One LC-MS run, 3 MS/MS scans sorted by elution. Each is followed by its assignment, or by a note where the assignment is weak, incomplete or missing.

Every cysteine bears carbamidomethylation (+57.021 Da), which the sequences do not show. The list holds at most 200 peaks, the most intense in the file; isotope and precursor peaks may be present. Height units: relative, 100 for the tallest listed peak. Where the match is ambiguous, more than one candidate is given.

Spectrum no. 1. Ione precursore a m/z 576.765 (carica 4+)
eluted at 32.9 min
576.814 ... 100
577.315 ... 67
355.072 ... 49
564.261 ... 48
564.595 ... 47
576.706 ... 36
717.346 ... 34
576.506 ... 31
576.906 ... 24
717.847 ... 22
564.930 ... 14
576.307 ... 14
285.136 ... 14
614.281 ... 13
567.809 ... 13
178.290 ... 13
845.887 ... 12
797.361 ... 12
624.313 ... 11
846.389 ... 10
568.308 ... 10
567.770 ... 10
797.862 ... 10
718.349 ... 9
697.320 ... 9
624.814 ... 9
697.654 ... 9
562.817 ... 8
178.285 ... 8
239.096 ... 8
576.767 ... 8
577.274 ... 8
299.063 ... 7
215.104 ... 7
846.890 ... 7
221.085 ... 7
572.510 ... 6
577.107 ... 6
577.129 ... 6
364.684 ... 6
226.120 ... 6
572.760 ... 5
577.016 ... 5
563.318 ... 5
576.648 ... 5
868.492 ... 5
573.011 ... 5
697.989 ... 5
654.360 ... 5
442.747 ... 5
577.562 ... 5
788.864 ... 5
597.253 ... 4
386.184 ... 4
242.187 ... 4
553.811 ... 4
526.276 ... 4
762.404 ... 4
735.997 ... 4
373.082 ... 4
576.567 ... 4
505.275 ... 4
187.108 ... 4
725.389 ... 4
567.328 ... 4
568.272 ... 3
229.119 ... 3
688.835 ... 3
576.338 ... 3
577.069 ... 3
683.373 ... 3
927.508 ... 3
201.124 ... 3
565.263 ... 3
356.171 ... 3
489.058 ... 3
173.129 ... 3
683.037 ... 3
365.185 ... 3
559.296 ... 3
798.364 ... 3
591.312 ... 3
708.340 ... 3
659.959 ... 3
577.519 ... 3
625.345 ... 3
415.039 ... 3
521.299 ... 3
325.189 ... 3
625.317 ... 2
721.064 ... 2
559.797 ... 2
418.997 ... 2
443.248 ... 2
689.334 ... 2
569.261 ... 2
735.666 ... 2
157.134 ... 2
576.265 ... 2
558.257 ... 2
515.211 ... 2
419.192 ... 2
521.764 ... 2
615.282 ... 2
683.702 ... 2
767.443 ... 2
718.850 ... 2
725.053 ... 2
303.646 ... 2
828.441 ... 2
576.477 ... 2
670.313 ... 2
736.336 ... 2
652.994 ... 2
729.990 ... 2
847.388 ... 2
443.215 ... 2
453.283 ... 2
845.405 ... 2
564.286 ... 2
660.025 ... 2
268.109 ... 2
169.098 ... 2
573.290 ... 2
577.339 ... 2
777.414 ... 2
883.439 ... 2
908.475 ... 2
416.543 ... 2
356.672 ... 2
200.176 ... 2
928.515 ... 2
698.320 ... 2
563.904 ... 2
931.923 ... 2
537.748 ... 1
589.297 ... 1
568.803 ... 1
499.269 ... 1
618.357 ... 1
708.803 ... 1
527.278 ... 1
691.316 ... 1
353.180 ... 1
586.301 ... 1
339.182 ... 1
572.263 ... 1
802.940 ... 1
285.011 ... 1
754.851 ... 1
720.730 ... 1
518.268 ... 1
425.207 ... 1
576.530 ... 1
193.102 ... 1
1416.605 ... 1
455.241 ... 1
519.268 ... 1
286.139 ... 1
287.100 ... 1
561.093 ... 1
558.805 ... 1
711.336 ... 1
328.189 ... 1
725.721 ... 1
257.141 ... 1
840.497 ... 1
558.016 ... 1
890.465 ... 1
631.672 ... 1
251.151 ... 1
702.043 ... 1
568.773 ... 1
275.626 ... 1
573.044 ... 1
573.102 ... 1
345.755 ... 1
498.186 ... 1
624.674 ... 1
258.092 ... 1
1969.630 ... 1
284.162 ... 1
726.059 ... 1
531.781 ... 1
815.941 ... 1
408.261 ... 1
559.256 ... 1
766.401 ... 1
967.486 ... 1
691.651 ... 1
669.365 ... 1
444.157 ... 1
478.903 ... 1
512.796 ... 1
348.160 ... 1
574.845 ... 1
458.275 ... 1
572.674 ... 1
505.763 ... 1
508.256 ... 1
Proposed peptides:
#1 VDLDGNPCGELDEQHVE[+14.0157]HAR | 80%
Fragment matches: 187.11: a2+ | 215.10: b2+ | 286.14: int. LDG | 287.10: int. DGN | 328.19: b3+ | 416.54: y10+++ | 425.21: b4-H2O+ | 443.22: b4+ | 444.16: int. PCGE | 508.26: int. QHVE[+14.0157] | 526.28: y4+ | 527.28: y4+ 13C | 564.26: y14+++ | 564.60: y14+++ 13C | 564.93: y14+++ 13C2 | 565.26: y14+++ 13C3 | 567.77: y9++ | 568.27: y9++ 13C | 568.77: y9++ 13C2 | 572.26: precursor-H2O++++ | 572.51: precursor-NH3++++ | 572.76: precursor-NH3++++ 13C | 573.01: precursor-NH3++++ 13C2 | 576.77: precursor++++ | 577.02: precursor++++ 13C | 597.25: b6-NH3+ | 614.28: b6+ | 615.28: b6+ 13C | 624.31: y10++ | 624.81: y10++ 13C | 625.32: y10++ 13C2 | 625.35: y5+ | 688.84: y11++ | 689.33: y11++ 13C | 697.32: y18+++ | 697.65: y18+++ 13C | 697.99: y18+++ 13C2 | 698.32: y18+++ 13C3 | 708.34: y12-H2O++ | 711.34: b7+ | 717.35: y12++ | 717.85: y12++ 13C | 718.35: y12++ 13C2 | 718.85: y12++ 13C3 | 735.67: y19+++ | 736.00: y19+++ 13C | 736.34: y19+++ 13C2 | 762.40: y6+ | 797.36: y13++ | 797.86: y13++ 13C | 798.36: y13++ 13C2 | 845.89: y14++ | 846.39: y14++ 13C | 846.89: y14++ 13C2 | 847.39: y14++ 13C3 | 890.47: y7+

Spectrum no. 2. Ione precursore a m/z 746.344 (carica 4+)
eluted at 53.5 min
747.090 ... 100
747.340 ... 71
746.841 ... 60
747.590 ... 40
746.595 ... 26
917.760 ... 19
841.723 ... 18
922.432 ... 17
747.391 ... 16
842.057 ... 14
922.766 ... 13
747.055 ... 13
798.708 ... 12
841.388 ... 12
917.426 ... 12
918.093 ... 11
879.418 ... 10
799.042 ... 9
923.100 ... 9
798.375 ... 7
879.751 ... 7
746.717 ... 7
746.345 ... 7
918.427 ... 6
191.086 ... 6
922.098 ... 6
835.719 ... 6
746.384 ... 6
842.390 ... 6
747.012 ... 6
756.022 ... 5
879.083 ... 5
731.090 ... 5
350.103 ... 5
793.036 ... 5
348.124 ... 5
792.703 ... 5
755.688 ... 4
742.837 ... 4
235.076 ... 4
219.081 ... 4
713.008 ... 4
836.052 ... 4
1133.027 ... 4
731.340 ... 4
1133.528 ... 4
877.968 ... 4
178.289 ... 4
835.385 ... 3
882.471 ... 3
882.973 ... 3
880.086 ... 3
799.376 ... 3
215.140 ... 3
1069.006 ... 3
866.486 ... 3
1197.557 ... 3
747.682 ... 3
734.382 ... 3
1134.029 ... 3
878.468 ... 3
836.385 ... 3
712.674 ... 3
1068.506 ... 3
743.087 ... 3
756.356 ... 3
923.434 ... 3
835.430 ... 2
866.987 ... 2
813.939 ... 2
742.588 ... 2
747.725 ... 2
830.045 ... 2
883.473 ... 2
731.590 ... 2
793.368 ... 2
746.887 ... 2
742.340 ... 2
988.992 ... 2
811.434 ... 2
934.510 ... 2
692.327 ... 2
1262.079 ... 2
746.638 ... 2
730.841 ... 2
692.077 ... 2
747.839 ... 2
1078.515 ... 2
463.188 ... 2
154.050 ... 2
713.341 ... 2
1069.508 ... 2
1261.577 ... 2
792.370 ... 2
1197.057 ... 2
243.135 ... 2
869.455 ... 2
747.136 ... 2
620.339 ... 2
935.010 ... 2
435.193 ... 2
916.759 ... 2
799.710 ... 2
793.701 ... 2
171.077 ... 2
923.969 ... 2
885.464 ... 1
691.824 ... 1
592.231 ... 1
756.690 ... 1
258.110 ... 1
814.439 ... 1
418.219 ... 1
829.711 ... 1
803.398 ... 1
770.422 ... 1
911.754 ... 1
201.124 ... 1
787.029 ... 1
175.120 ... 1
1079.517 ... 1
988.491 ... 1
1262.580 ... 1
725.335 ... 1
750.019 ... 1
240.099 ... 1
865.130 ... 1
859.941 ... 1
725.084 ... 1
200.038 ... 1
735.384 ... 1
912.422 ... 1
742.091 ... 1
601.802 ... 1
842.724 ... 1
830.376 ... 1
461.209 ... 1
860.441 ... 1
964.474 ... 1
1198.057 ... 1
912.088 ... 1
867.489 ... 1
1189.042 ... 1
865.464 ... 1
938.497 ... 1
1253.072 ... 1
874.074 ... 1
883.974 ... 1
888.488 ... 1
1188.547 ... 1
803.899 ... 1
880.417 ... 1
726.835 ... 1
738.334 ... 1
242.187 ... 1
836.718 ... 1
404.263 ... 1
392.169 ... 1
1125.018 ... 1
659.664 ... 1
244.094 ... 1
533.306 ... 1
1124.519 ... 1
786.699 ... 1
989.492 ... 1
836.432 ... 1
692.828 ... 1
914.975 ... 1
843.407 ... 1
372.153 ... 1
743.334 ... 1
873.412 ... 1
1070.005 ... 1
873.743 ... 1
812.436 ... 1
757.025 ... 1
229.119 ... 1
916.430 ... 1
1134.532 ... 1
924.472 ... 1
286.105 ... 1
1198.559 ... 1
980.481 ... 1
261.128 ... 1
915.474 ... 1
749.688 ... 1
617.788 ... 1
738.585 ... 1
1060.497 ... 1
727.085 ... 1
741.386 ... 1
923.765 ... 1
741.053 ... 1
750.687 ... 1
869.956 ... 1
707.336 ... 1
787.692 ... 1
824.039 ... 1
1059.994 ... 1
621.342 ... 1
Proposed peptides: no peptide assigned

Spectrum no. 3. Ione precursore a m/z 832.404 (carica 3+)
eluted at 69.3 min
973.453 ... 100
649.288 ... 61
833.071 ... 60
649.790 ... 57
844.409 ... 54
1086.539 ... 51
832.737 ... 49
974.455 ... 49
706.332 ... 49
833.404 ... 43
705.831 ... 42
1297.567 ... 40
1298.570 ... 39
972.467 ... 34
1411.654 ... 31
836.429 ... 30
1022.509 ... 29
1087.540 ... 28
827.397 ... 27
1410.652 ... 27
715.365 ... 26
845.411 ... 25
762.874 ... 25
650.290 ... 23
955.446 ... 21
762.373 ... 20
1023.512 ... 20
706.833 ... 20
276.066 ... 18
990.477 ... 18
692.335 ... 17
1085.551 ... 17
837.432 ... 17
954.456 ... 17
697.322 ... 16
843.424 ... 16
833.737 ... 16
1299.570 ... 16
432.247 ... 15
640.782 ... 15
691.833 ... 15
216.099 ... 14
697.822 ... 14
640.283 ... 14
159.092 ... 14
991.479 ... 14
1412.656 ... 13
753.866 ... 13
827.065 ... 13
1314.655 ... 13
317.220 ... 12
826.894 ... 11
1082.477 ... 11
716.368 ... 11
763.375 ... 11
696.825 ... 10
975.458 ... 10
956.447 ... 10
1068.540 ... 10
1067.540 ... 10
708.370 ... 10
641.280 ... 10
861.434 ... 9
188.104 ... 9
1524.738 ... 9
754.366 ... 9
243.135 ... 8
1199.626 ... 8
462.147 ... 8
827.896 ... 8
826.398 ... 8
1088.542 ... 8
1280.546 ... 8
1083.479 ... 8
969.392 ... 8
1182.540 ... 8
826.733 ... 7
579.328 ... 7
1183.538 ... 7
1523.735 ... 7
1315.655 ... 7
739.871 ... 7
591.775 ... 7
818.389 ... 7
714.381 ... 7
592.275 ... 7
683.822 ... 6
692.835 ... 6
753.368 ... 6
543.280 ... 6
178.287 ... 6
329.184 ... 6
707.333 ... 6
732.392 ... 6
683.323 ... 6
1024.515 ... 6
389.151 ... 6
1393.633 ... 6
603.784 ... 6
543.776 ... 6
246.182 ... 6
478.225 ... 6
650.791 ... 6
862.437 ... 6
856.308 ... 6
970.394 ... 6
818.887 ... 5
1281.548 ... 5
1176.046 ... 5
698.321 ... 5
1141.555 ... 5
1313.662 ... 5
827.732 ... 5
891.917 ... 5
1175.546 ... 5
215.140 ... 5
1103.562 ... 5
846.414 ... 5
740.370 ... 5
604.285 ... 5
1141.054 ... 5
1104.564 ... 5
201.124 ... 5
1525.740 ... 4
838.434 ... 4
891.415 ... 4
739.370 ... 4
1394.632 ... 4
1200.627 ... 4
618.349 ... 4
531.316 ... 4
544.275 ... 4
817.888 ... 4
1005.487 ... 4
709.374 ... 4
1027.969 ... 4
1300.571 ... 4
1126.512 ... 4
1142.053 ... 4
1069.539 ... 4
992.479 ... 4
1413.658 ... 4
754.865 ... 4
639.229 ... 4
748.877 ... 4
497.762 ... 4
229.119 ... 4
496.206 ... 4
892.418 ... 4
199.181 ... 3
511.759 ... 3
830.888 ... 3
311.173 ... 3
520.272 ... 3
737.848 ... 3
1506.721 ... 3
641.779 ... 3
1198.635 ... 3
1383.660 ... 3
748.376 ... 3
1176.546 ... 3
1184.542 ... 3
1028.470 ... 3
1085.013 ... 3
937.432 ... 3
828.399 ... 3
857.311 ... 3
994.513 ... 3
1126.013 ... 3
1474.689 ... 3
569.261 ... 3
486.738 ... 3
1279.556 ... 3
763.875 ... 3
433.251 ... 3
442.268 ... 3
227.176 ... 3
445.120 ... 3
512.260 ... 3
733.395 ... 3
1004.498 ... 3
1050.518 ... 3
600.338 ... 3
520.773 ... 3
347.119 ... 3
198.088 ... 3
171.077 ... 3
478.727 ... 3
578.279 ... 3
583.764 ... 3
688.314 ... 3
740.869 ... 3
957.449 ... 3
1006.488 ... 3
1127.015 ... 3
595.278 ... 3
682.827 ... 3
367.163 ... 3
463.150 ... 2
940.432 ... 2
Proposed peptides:
#1 NTLLHEQWCDLLE[-18.0106]ENSVDAVK | 55%
#2 NTLLHEQWCDLLEE[-18.0106]NSVDAVK | 35%
Positional isomers that this scan does not fully resolve.
Fragment matches (first sequence): 159.09: imm. W | 188.10: a2+ | 198.09: b2-H2O+ | 199.18: int. LL-CO | 201.12: int. DL-CO | 215.14: int. TL | 216.10: b2+ | 227.18: int. LL | 229.12: int. DL | 246.18: y2+ | 276.07: int. CD | 311.17: b3-H2O+ | 317.22: y3+ | 329.18: b3+ | 347.12: int. WC | 389.15: int. CDL | 432.25: y4+ | 433.25: y4+ 13C | 442.27: b4+ | 462.15: int. WCD | 463.15: int. WCD 13C | 478.23: y9-NH3++ | 478.73: y9-NH3++ 13C | 486.74: y9++ | 511.76: b8++ | 512.26: b8++ 13C | 531.32: y5+ | 543.28: y10++ | 579.33: b5+ | 591.78: b9++ | 592.28: b9++ 13C | 600.34: y6-H2O+ | 618.35: y6+ | 640.28: b10-H2O++ | 640.78: b10-H2O++ 13C | 641.28: b10-H2O++ 13C2 | 641.78: b10-H2O++ 13C3 | 649.29: b10++ | 649.79: b10++ 13C | 650.29: b10++ 13C2 | 650.79: b10++ 13C3 | 696.83: b11-H2O++ | 697.32: b11-NH3++ | 697.82: b11-NH3++ 13C | 698.32: b11-NH3++ 13C2 | 705.83: b11++ | 706.33: b11++ 13C | 706.83: b11++ 13C2 | 707.33: b11++ 13C3 | 708.37: b6+ | 709.37: b6+ 13C | 714.38: y7-H2O+ | 715.37: y7-NH3+ | 716.37: y7-NH3+ 13C | 732.39: y7+ | 733.40: y7+ 13C | 753.37: b12-H2O++ | 753.87: b12-NH3++ | 754.37: b12-NH3++ 13C | 754.87: b12-NH3++ 13C2 | 762.37: b12++ | 762.87: b12++ 13C | 763.38: b12++ 13C2 | 763.88: b12++ 13C3 | 817.89: b13++ | 818.39: b13++ 13C | 818.89: b13++ 13C2 | 826.40: precursor-H2O+++ | 826.73: precursor-H2O+++ 13C | 827.07: precursor-H2O+++ 13C2 | 827.40: precursor-H2O+++ 13C3 | 836.43: b7+ | 837.43: b7+ 13C | 838.43: b7+ 13C2 | 843.42: y8-H2O+ | 844.41: y8-NH3+ | 845.41: y8-NH3+ 13C | 846.41: y8-NH3+ 13C2 | 861.43: y8+ | 862.44: y8+ 13C | 954.46: y9-H2O+ | 955.45: y9-NH3+ | 956.45: y9-NH3+ 13C | 957.45: y9-NH3+ 13C2 | 972.47: y9+ | 994.51: a8+ | 1004.50: b8-H2O+ | 1005.49: b8-NH3+ | 1006.49: b8-NH3+ 13C | 1022.51: b8+ | 1023.51: b8+ 13C | 1024.52: b8+ 13C2 | 1067.54: y10-H2O+ | 1068.54: y10-H2O+ 13C | 1069.54: y10-H2O+ 13C2 | 1085.55: y10+ | 1182.54: b9+ | 1183.54: b9+ 13C | 1184.54: b9+ 13C2 | 1198.64: y11+ | 1279.56: b10-H2O+ | 1280.55: b10-NH3+ | 1281.55: b10-NH3+ 13C | 1297.57: b10+ | 1298.57: b10+ 13C | 1299.57: b10+ 13C2 | 1300.57: b10+ 13C3 | 1313.66: y12+ | 1393.63: b11-NH3+ | 1394.63: b11-NH3+ 13C | 1410.65: b11+ | 1411.65: b11+ 13C | 1412.66: b11+ 13C2 | 1413.66: b11+ 13C3 | 1506.72: b12-NH3+ | 1523.74: b12+ | 1524.74: b12+ 13C | 1525.74: b12+ 13C2

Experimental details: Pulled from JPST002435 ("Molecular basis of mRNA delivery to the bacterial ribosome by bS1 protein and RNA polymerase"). Taxon: Escherichia coli. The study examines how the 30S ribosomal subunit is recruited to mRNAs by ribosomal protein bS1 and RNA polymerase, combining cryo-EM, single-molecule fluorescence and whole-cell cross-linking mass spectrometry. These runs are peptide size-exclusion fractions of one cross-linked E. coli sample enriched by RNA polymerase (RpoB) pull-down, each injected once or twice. Experimental condition: fraction: peptide SEC fraction 8. Cleaved with trypsin. Run on Orbitrap Fusion Lumos, fragmented with HCD.